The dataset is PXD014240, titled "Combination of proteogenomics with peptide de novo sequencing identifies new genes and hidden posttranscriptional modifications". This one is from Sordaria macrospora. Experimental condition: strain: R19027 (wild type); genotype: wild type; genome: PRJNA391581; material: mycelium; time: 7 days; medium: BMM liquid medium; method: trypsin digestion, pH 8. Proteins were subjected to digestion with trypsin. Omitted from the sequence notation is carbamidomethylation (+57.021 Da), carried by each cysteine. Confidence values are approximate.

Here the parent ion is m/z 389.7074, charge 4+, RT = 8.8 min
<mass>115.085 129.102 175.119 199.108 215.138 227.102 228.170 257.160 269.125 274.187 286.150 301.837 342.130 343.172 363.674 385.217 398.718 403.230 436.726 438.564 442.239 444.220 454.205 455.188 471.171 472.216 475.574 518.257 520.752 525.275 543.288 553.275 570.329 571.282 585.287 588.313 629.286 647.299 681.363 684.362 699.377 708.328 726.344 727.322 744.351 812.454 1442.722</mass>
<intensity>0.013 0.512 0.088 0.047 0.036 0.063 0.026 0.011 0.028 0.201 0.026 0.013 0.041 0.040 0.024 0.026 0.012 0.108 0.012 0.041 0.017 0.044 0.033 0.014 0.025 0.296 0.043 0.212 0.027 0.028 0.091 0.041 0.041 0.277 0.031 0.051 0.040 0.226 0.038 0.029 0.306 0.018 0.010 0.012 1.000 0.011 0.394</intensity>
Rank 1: LERGEVKPEDEVR
Match probability: 0.99
PTMs: none | Formula: C65H110N20O24 | Calculated monoisotopic mass: 1554.8002 Da | Backbone bonds with an ion: 9 of 12 | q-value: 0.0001 | Source protein: Cystathionine beta-synthase (SMACR_05178, A0A8S8ZNP7)
Marked peaks: 175.119 y1 +R, 274.187 y2 +V, 403.230 y3 +E, 518.257 y4 +D, 647.299 y5 +E, 744.351 y6 +P, 436.726 y7 2+ +K, 438.564 y11 3+, 1442.722 y12 +E, 684.362 b6, 812.454 b7 +K, 257.160 y2-NH3, 385.217 y3-H2O, 629.286 y5-H2O, 726.344 y6-H2O, 727.322 y6-NH3, 363.674 y6-H2O 2+, 215.138 a2, 199.108 PE-CO internal, 227.102 PE internal, 228.170 VK internal, 286.150 ER internal, 342.130 PED internal, 343.172 ERG internal, 442.239 RGEV internal, 471.171 PEDE internal, 472.216 ERGE internal